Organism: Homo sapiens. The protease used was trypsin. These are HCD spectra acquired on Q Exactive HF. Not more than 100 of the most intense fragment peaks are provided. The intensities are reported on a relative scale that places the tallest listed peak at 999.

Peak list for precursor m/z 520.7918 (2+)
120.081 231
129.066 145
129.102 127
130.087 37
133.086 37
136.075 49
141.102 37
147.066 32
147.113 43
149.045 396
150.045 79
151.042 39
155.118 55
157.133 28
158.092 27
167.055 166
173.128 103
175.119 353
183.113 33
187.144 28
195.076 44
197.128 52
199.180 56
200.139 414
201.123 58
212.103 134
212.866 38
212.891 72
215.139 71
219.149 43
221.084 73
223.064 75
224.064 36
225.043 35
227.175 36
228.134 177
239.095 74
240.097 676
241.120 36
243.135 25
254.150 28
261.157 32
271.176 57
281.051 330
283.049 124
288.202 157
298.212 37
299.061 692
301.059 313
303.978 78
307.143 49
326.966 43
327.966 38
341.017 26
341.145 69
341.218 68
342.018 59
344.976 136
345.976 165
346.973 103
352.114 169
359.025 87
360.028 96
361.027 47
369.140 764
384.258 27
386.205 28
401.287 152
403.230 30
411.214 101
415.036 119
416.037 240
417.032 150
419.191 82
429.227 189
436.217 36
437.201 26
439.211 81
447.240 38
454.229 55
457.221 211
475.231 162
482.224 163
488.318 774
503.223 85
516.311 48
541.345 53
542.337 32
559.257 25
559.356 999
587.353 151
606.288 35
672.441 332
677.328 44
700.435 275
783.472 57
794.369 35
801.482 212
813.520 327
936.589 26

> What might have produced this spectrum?
[-17.0265]-QQELASLLR (almost certain)

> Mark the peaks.
175.119  y1
288.202  y2
401.287  y3
488.318  y4
559.356  y5
672.441  y6
801.482  y7
240.097  b2
369.140  b3
482.224  b4
158.092  y1-NH3
271.176  y2-NH3
384.258  y3-NH3
541.345  y5-H2O
783.472  y7-H2O
352.114  b3-NH3
212.103  a2
341.145  a3
454.229  a4

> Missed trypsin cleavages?
Count: 0.